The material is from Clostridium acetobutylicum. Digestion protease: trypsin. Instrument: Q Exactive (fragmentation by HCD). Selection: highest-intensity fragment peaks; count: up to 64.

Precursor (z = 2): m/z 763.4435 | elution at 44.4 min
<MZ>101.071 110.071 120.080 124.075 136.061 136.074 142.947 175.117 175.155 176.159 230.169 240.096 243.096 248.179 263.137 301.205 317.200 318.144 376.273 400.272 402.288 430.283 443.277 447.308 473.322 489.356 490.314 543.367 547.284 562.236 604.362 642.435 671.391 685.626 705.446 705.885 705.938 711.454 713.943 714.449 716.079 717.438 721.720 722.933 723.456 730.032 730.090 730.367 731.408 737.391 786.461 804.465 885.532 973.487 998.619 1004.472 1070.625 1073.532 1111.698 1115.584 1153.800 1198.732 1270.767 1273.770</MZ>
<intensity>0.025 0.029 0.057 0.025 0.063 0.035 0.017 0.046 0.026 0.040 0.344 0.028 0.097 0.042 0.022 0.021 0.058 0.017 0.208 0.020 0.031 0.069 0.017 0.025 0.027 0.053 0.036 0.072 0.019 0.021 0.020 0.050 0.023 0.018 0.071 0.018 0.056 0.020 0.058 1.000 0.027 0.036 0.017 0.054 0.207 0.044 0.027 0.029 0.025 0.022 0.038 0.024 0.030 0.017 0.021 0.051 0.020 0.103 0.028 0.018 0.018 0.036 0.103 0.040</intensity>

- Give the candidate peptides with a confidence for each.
  [+229.1629]-SLLVS[+79.9663]LNNK[+229.1629]
How sure: 99%
Competing matches: none

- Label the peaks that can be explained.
  376.27  y1+
490.31  y2+
604.36  y3+
717.44  y4+
317.20  b1+
430.28  b2+
543.37  b3+
642.44  b4+
786.46  y5-H3PO4+
885.53  y6-H3PO4+
998.62  y7-H3PO4+
1111.70  y8-H3PO4+
711.45  b5-H3PO4+
402.29  a2+
714.45  prec-H3PO4++
230.17  intact tag

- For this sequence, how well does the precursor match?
  Compared with the calculated m/z (763.4414), the error amounts to +2.8 ppm.